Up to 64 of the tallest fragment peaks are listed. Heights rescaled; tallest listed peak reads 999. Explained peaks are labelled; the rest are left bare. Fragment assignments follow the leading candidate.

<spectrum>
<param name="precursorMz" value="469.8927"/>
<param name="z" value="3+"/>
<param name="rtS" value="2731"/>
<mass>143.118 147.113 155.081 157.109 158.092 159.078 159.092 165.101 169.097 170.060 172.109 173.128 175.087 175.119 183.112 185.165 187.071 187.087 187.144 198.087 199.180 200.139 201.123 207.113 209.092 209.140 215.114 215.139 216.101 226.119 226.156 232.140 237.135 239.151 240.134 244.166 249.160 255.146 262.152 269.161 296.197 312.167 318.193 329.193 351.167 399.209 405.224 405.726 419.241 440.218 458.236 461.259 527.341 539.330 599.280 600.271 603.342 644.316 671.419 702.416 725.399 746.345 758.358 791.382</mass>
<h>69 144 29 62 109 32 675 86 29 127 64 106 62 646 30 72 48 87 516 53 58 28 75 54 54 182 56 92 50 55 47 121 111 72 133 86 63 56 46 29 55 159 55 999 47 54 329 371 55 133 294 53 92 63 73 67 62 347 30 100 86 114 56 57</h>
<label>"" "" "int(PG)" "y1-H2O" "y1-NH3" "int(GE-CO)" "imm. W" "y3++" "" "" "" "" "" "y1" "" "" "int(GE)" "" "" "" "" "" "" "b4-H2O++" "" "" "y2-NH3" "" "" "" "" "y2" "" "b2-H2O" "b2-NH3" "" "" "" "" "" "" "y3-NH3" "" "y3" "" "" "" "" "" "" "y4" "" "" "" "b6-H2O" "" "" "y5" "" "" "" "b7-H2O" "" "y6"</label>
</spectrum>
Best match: QKSSGEFWEPGR (99%)
Modified residues: none
Elemental formula: C62H90N18O20
Error: -1.1 ppm
Explained intensity: 50%
Backbone bonds with an ion: 6 of 11
Measured neutral mass: 1406.656 Da
Residues the ladder does not order: Q1-E6

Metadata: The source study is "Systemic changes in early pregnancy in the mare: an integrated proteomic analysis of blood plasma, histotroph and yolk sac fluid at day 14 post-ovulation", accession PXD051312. The sample was sourced from Equus caballus. Proteolytic enzyme: trypsin. Fragmentation technique: HCD.